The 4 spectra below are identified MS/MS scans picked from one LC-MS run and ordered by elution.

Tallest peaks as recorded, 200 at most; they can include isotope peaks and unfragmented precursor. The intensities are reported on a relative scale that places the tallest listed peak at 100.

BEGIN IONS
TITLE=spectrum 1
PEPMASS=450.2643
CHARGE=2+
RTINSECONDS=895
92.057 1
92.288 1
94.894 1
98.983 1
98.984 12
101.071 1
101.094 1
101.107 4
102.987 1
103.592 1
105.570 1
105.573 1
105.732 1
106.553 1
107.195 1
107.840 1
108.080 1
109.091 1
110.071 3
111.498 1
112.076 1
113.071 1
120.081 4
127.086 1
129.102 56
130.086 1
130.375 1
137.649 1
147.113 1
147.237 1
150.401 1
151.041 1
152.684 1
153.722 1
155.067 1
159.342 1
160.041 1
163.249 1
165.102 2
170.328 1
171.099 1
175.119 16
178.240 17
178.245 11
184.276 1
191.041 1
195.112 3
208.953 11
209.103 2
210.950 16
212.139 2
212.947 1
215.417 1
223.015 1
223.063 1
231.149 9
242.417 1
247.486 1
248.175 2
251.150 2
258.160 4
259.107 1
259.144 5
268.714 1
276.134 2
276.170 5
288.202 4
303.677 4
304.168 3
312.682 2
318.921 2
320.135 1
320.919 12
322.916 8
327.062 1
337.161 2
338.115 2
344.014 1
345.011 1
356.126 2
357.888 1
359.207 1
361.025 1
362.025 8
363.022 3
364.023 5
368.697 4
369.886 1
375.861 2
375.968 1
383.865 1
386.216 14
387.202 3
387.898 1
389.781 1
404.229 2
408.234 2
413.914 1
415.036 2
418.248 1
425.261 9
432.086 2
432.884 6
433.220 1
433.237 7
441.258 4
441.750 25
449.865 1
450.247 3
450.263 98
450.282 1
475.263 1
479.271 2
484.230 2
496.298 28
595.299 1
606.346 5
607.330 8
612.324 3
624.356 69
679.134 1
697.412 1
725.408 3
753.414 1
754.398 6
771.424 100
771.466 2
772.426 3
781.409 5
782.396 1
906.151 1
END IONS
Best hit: KFQAHIR (confidence 99%)
Modifications: none; Elemental formula: C41H66N14O9; Explained intensity: 62%; Precursor neutral mass: 898.514 Da
Fragment ions: 101.071 [imm(Q)] | 101.107 [a1] | 110.071 [imm(H)] | 120.081 [imm(F)] | 175.119 [y1] | 209.103 [int(AH)] | 248.175 [a2] | 251.150 [int(HI)] | 258.160 [b2-H2O] | 259.144 [b2-NH3] | 276.134 [int(FQ)] | 276.170 [b2] | 288.202 [y2] | 304.168 [y5-NH3²⁺] | 312.682 [y5²⁺] | 337.161 [int(QAH)] | 386.216 [y6²⁺] | 387.202 [b3-NH3] | 404.229 [b3] | 408.234 [y3-NH3] | 425.261 [y3] | 441.258 [precursor-H2O²⁺] | 441.750 [precursor-NH3²⁺] | 450.247 [int(QAHI)] | 450.263 [precursor²⁺] | 475.263 [b4] | 479.271 [y4-NH3] | 484.230 [int(FQAH)] | 496.298 [y4] | 595.299 [b5-NH3] | 607.330 [y5-NH3] | 612.324 [b5] | 624.356 [y5] | 697.412 [a6] | 725.408 [b6] | 754.398 [y6-NH3] | 771.424 [y6] | 772.426 [y6 isotope]

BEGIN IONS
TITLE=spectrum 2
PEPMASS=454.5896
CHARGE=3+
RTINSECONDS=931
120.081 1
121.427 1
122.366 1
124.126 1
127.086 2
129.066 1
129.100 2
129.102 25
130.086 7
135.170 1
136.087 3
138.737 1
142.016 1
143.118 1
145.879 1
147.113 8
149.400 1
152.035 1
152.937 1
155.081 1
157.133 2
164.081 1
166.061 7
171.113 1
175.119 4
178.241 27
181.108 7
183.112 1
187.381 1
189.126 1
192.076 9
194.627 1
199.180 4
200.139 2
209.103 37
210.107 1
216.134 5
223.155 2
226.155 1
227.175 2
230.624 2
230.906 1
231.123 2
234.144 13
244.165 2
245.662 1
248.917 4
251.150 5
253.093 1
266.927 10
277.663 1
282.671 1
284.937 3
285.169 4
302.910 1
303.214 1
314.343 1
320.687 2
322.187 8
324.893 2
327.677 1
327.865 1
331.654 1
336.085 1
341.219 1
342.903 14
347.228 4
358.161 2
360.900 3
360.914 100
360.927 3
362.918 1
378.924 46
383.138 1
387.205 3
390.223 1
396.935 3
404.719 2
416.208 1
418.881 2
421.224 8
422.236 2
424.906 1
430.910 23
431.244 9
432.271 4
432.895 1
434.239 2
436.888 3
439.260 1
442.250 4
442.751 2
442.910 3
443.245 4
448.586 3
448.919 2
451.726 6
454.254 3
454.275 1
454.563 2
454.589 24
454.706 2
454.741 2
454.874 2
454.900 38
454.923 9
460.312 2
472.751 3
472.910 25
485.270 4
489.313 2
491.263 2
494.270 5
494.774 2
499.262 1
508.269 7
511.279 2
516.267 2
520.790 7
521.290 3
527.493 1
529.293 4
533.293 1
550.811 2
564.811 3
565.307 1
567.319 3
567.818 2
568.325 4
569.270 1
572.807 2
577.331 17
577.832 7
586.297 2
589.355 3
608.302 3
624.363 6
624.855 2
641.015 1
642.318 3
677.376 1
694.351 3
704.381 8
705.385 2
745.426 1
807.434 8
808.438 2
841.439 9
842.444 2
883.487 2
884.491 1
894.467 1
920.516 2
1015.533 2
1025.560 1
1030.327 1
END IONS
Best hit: AHLAKHDELISK (confidence 99%)
Modifications: none; Elemental formula: C60H100N18O18; Explained intensity: 36%; Precursor neutral mass: 1360.747 Da
Fragment ions: 129.102 [y1-H2O] | 130.086 [y1-NH3] | 147.113 [y1] | 181.108 [a2] | 209.103 [b2] | 210.107 [b2 isotope] | 216.134 [y2-H2O] | 234.144 [y2] | 320.687 [b6-H2O²⁺] | 322.187 [b3] | 347.228 [y3] | 358.161 [int(DEL)] | 387.205 [b7²⁺] | 421.224 [y7²⁺] | 430.910 [y11³⁺] | 431.244 [y11³⁺ isotope] | 448.586 [precursor-H2O³⁺] | 448.919 [precursor-H2O³⁺ isotope] | 451.726 [b8²⁺] | 454.589 [precursor³⁺] | 460.312 [y4] | 485.270 [y8²⁺] | 499.262 [b9-H2O²⁺] | 508.269 [b9²⁺] | 520.790 [y9²⁺] | 521.290 [y9²⁺ isotope] | 564.811 [b10²⁺] | 565.307 [b10²⁺ isotope] | 568.325 [y10-H2O²⁺] | 577.331 [y10²⁺] | 577.832 [y10²⁺ isotope] | 589.355 [y5] | 704.381 [y6] | 705.385 [y6 isotope] | 841.439 [y7] | 842.444 [y7 isotope] | 1015.533 [b9]

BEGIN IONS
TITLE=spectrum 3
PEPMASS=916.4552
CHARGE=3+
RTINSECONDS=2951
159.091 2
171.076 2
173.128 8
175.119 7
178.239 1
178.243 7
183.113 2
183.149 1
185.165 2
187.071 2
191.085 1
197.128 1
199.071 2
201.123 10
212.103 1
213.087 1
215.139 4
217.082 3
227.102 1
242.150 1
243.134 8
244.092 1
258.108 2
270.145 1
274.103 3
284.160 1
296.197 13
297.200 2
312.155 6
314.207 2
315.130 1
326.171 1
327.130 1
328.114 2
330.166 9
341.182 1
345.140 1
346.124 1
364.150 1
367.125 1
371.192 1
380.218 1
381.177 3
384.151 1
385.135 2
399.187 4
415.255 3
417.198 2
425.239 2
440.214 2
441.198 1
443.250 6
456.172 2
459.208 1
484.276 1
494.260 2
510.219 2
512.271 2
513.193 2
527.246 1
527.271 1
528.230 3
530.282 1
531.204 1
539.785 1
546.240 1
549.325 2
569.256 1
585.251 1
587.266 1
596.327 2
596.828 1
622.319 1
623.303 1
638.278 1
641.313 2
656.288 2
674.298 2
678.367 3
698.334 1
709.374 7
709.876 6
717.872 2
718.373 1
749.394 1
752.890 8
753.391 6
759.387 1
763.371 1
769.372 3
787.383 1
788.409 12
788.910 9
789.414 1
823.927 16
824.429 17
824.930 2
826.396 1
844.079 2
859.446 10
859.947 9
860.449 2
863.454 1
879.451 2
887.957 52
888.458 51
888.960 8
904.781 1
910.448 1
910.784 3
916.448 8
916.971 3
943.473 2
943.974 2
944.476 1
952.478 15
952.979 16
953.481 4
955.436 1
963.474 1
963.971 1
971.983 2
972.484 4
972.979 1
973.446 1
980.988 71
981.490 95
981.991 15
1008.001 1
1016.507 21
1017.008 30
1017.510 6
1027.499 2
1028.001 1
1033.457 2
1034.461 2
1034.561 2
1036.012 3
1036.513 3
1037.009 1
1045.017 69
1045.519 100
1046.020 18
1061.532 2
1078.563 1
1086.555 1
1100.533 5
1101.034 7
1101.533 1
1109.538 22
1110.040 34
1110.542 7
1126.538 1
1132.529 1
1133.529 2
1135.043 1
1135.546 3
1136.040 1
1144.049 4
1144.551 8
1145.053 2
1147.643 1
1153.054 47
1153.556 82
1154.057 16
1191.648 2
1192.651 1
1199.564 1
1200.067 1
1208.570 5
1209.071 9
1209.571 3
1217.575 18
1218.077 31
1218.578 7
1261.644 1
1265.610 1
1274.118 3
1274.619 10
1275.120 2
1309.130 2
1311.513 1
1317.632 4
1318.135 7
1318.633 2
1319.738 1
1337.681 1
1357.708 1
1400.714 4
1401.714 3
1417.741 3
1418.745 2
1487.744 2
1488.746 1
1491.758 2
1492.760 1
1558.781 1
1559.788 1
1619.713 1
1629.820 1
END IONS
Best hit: LSLESEGAGEGAAASPELSALEEAFRR (confidence 99%)
Modifications: none; Elemental formula: C116H187N33O44; Explained intensity: 91%; Precursor neutral mass: 2746.344 Da
Fragment ions: 173.128 [a2] | 175.119 [y1] | 183.113 [b2-H2O] | 187.071 [int(EG)] | 199.071 [int(ES-H2O)] | 201.123 [b2] | 215.139 [int(LE-CO)] | 217.082 [int(ES)] | 227.102 [int(PE)] | 243.134 [int(LE)] | 244.092 [int(GEG)] | 258.108 [int(EGA)] | 274.103 [int(SEG)] | 296.197 [b3-H2O] | 297.200 [b3-H2O isotope] | 312.155 [int(SLE-H2O)] | 314.207 [b3] | 315.130 [int(EGAG)] | 328.114 [int(ESE-H2O)] | 330.166 [int(SLE)] | 345.140 [int(SEGA)] | 346.124 [int(ESE)] | 415.255 [a4] | 417.198 [int(SLES)] | 425.239 [b4-H2O] | 443.250 [b4] | 459.208 [int(LESE)] | 512.271 [b5-H2O] | 530.282 [b5] | 539.785 [y9²⁺] | 549.325 [y4] | 596.327 [y10²⁺] | 596.828 [y10²⁺ isotope] | 641.313 [b6-H2O] | 678.367 [y5] | 698.334 [b7-H2O] | 709.374 [y12²⁺] | 709.876 [y12²⁺ isotope] | 752.890 [y13²⁺] | 753.391 [y13²⁺ isotope] | 759.387 [a8] | 769.372 [b8-H2O] | 787.383 [b8] | 788.409 [y14²⁺] | 788.910 [y14²⁺ isotope] | 789.414 [y14²⁺ 2nd isotope] | 823.927 [y15²⁺] | 824.429 [y15²⁺ isotope] | 824.930 [y15²⁺ 2nd isotope] | 826.396 [b9-H2O] | 859.446 [y16²⁺] | 859.947 [y16²⁺ isotope] | 860.449 [y16²⁺ 2nd isotope] | 879.451 [y17-NH3²⁺] | 887.957 [y17²⁺] | 888.458 [y17²⁺ isotope] | 888.960 [y17²⁺ 2nd isotope] | 910.448 [precursor-H2O³⁺] | 910.784 [precursor-NH3³⁺] | 916.448 [precursor³⁺] | 943.473 [y18-H2O²⁺] | 943.974 [y18-H2O²⁺ isotope] | 944.476 [y18-H2O²⁺ 2nd isotope] | 952.478 [y18²⁺] | 952.979 [y18²⁺ isotope] | 953.481 [y18²⁺ 2nd isotope] | 955.436 [b10-H2O] | 971.983 [y19-H2O²⁺] | 972.484 [y19-H2O²⁺ isotope] | 972.979 [y19-H2O²⁺ 2nd isotope] | 973.446 [b10] | 980.988 [y19²⁺] | 981.490 [y19²⁺ isotope] | 981.991 [y19²⁺ 2nd isotope] | 1008.001 [y20-NH3²⁺] | 1016.507 [y20²⁺] | 1017.008 [y20²⁺ isotope] | 1017.510 [y20²⁺ 2nd isotope] | 1036.012 [y21-H2O²⁺] | 1036.513 [y21-H2O²⁺ isotope] | 1037.009 [y21-H2O²⁺ 2nd isotope] | 1045.017 [y21²⁺] | 1045.519 [y21²⁺ isotope] | 1046.020 [y21²⁺ 2nd isotope] | 1061.532 [y9-NH3] | 1078.563 [y9] | 1100.533 [y22-H2O²⁺] | 1101.034 [y22-H2O²⁺ isotope] | 1101.533 [y22-H2O²⁺ 2nd isotope] | 1109.538 [y22²⁺] | 1110.040 [y22²⁺ isotope] | 1110.542 [y22²⁺ 2nd isotope] | 1144.049 [y23-H2O²⁺] | 1144.551 [y23-NH3²⁺] | 1145.053 [y23-NH3²⁺ isotope] | 1153.054 [y23²⁺] | 1153.556 [y23²⁺ isotope] | 1154.057 [y23²⁺ 2nd isotope] | 1191.648 [y10] | 1192.651 [y10 isotope] | 1208.570 [y24-H2O²⁺] | 1209.071 [y24-NH3²⁺] | 1209.571 [y24-NH3²⁺ isotope] | 1217.575 [y24²⁺] | 1218.077 [y24²⁺ isotope] | 1218.578 [y24²⁺ 2nd isotope] | 1265.610 [y25-NH3²⁺] | 1274.118 [y25²⁺] | 1274.619 [y25²⁺ isotope] | 1275.120 [y25²⁺ 2nd isotope] | 1309.130 [y26-NH3²⁺] | 1317.632 [y26²⁺] | 1318.135 [y26²⁺ isotope] | 1318.633 [y26²⁺ 2nd isotope] | 1400.714 [y12-NH3] | 1401.714 [y12-NH3 isotope] | 1417.741 [y12] | 1418.745 [y12 isotope] | 1487.744 [y13-NH3] | 1488.746 [y13-NH3 isotope] | 1558.781 [y14-NH3] | 1559.788 [y14-NH3 isotope] | 1629.820 [y15-NH3]

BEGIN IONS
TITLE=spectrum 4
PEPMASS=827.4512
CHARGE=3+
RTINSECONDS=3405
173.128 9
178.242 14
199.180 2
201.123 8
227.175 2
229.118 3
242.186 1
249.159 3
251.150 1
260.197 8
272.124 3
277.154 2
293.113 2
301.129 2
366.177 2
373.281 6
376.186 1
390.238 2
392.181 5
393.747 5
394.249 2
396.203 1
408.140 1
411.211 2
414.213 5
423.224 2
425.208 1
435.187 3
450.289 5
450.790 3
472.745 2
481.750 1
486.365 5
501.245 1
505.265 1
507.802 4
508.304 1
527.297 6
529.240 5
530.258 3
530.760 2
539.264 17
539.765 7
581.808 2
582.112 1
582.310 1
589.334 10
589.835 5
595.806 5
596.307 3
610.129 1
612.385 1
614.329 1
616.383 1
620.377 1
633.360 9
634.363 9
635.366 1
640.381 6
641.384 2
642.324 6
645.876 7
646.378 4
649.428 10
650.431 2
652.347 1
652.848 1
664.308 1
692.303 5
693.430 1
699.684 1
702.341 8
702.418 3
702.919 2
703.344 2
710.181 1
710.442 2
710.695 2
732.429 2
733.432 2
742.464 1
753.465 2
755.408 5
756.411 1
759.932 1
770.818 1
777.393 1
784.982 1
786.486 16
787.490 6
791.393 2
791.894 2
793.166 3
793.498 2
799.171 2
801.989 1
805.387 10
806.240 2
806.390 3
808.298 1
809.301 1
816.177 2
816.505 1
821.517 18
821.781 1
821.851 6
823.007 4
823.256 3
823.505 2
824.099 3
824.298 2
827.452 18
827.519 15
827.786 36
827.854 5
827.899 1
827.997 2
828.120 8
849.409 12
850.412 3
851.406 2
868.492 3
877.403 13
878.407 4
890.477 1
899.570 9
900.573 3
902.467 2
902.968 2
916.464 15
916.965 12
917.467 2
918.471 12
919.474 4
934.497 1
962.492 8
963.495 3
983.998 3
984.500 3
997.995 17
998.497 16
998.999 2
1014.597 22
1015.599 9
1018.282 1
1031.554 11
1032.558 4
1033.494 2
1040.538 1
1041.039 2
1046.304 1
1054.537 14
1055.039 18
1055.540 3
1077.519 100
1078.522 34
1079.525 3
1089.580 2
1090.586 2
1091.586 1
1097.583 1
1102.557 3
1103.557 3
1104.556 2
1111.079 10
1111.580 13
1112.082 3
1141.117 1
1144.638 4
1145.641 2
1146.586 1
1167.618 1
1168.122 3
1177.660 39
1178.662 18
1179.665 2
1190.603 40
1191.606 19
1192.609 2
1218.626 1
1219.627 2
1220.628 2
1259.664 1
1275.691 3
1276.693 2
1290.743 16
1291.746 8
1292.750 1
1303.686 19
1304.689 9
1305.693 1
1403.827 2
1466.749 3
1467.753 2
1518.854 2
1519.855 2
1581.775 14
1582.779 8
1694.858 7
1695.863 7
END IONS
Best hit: TVTREDFLDILYDIHYILIK (confidence 99%)
Modifications: none; Elemental formula: C117H182N26O33; Explained intensity: 74%; Precursor neutral mass: 2479.332 Da
Fragment ions: 173.128 [a2] | 199.180 [int(IL-CO)] | 201.123 [b2] | 227.175 [int(IL)] | 229.118 [int(LD)] | 242.186 [y2-H2O] | 249.159 [int(LY-CO)] | 251.150 [int(IH)] | 260.197 [y2] | 277.154 [int(LY)] | 301.129 [int(HY)] | 366.177 [int(DIH)] | 373.281 [y3] | 376.186 [int(DFL)] | 390.238 [int(ILY)] | 392.181 [int(LYD)] | 393.747 [y6²⁺] | 394.249 [y6²⁺ isotope] | 414.213 [int(IHY)] | 425.208 [b7²⁺] | 450.289 [y7²⁺] | 450.790 [y7²⁺ isotope] | 472.745 [b8-H2O²⁺] | 481.750 [b8²⁺] | 486.365 [y4] | 505.265 [int(DILY)] | 507.802 [y8²⁺] | 508.304 [y8²⁺ isotope] | 527.297 [int(IHYI)] | 529.240 [int(YDIH)] | 530.258 [b9-H2O²⁺] | 530.760 [b9-H2O²⁺ isotope] | 539.264 [b9²⁺] | 539.765 [b9²⁺ isotope] | 589.334 [y9²⁺] | 589.835 [y9²⁺ isotope] | 595.806 [b10²⁺] | 596.307 [b10²⁺ isotope] | 645.876 [y10²⁺] | 646.378 [y10²⁺ isotope] | 649.428 [y5] | 650.431 [y5 isotope] | 652.347 [b11²⁺] | 652.848 [b11²⁺ isotope] | 702.341 [b6] | 702.418 [y11²⁺] | 702.919 [y11²⁺ isotope] | 703.344 [b6 isotope] | 759.932 [y12²⁺] | 786.486 [y6] | 787.490 [y6 isotope] | 791.393 [b13²⁺] | 791.894 [b13²⁺ isotope] | 821.781 [precursor-NH3³⁺] | 827.452 [precursor³⁺] | 827.786 [precursor³⁺ isotope] | 849.409 [b7] | 850.412 [b7 isotope] | 899.570 [y7] | 900.573 [y7 isotope] | 916.464 [b15²⁺] | 916.965 [b15²⁺ isotope] | 917.467 [b15²⁺ 2nd isotope] | 934.497 [a8] | 962.492 [b8] | 963.495 [b8 isotope] | 997.995 [b16²⁺] | 998.497 [b16²⁺ isotope] | 998.999 [b16²⁺ 2nd isotope] | 1014.597 [y8] | 1015.599 [y8 isotope] | 1054.537 [b17²⁺] | 1055.039 [b17²⁺ isotope] | 1055.540 [b17²⁺ 2nd isotope] | 1077.519 [b9] | 1078.522 [b9 isotope] | 1079.525 [b9 2nd isotope] | 1102.557 [b18-NH3²⁺] | 1111.079 [b18²⁺] | 1111.580 [b18²⁺ isotope] | 1112.082 [b18²⁺ 2nd isotope] | 1167.618 [b19²⁺] | 1168.122 [b19²⁺ isotope] | 1177.660 [y9] | 1178.662 [y9 isotope] | 1179.665 [y9 2nd isotope] | 1190.603 [b10] | 1191.606 [b10 isotope] | 1192.609 [b10 2nd isotope] | 1275.691 [a11] | 1276.693 [a11 isotope] | 1290.743 [y10] | 1291.746 [y10 isotope] | 1292.750 [y10 2nd isotope] | 1303.686 [b11] | 1304.689 [b11 isotope] | 1305.693 [b11 2nd isotope] | 1403.827 [y11] | 1466.749 [b12] | 1467.753 [b12 isotope] | 1518.854 [y12] | 1519.855 [y12 isotope] | 1581.775 [b13] | 1582.779 [b13 isotope] | 1694.858 [b14] | 1695.863 [b14 isotope]

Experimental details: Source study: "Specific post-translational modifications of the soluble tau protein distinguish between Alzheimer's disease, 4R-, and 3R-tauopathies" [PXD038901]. The sample derives from Homo sapiens. Experimental condition: material: post mortem brain cortex. The proteins were cleaved with trypsin. The instrument in this experiment was Orbitrap Fusion Lumos; ions were fragmented by HCD.